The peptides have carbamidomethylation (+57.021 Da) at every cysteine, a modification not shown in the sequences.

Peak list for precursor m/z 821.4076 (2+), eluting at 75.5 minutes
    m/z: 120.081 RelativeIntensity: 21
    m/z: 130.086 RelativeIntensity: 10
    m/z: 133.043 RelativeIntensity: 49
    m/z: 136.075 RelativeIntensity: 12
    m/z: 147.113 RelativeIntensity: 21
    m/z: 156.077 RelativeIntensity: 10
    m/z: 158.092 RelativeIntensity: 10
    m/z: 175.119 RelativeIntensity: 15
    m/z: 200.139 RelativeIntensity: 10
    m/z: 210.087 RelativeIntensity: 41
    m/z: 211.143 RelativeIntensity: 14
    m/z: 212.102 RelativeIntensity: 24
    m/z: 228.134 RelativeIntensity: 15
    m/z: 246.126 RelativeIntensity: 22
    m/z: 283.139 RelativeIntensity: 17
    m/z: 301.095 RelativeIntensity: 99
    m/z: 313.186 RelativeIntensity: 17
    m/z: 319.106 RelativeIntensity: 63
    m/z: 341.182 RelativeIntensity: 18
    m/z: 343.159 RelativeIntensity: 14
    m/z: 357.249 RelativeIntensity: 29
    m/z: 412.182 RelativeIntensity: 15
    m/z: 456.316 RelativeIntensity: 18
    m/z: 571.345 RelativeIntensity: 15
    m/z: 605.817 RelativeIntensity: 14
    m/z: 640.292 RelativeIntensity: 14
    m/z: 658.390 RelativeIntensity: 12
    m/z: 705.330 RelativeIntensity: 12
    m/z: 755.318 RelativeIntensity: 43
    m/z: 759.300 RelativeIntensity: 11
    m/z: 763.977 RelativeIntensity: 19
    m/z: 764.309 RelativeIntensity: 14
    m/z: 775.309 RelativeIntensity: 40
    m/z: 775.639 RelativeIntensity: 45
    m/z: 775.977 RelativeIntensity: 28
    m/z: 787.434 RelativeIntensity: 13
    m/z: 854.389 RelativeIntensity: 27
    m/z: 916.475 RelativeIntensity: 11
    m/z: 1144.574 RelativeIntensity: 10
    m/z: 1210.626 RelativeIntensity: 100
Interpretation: GTCIPNAEEVDVPIK [0.90]
Formula: C70H116N18O25S | Calculated monoisotopic mass: 1640.8080 Da | Precursor mass error: -4.5 ppm | Explained intensity: 47% | Cleavages seen: 6 of 14 | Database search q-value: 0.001 | Source protein: Ephrin type-B receptor 1 (EPHB1, P54762) | Protein's organism: Homo sapiens | Residues the ladder does not order: G1-C3, P5-V10, P13-I14
Peak identities:
y11: 1210.626
b3-H2O: 301.095
b3: 319.106
immonium C(cam): 133.043
y3: 357.249
y1: 147.113
y4: 456.316
internal PNA: 283.139
y5: 571.345
internal PNAE: 412.182
y11++: 605.817
internal PNAEEV: 640.292
y1-NH3: 130.086

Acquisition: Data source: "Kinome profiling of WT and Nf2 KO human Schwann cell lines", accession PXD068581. Species of origin: Homo sapiens. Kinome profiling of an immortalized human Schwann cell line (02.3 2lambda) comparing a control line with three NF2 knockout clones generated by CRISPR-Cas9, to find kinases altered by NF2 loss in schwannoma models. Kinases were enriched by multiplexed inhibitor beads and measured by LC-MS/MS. Recorded for this sample: strain: hTERT ipn02.3 2lambda Schwann cell line; material: cultured Schwann cells; genotype: NF2 knockout; clone: NF2 knockout clone 3; medium: DMEM with 10% fetal bovine serum; extract: multiplexed kinase inhibitor bead (MIB) enrichment. Peptides were produced with trypsin as the protease. The fragmentation method was HCD, and the measurements were made on Q Exactive HF.